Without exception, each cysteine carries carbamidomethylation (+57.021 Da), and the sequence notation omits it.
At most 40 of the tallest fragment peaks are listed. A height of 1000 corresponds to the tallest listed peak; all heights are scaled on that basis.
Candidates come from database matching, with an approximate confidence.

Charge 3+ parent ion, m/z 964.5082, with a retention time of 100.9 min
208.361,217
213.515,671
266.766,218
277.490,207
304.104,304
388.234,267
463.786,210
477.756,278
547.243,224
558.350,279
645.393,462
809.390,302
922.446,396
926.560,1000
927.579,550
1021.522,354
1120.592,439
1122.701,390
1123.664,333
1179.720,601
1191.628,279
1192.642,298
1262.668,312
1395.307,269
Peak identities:
m/z 645.393: y6
m/z 926.560: y9
m/z 463.786: y9++
m/z 1122.701: y11
m/z 1179.720: y12
Call: IVGYFVSGCDPSIM(ox)GIGPVPAISGALKK(ac)
Estimated confidence: 0.30
Alternative assignments: IVGYFVSGCDPSIM(ox)GIGPVPAISGALK(ac)K (prob. 0.25)
Positional isomers that this scan does not fully resolve.
Measured neutral mass: 2890.503 Da

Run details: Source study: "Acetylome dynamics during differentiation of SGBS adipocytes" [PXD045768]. Sampled organism(s): Homo sapiens. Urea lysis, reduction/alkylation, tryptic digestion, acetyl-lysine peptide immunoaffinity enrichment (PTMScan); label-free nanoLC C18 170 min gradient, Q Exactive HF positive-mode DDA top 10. Sample conditions: strain: SGBS; material: differentiating adipocytes (cells); treatment: adipogenic differentiation; extract: acetyl-lysine immunoaffinity enriched peptides. Digest: trypsin. Data acquired on Q Exactive HF.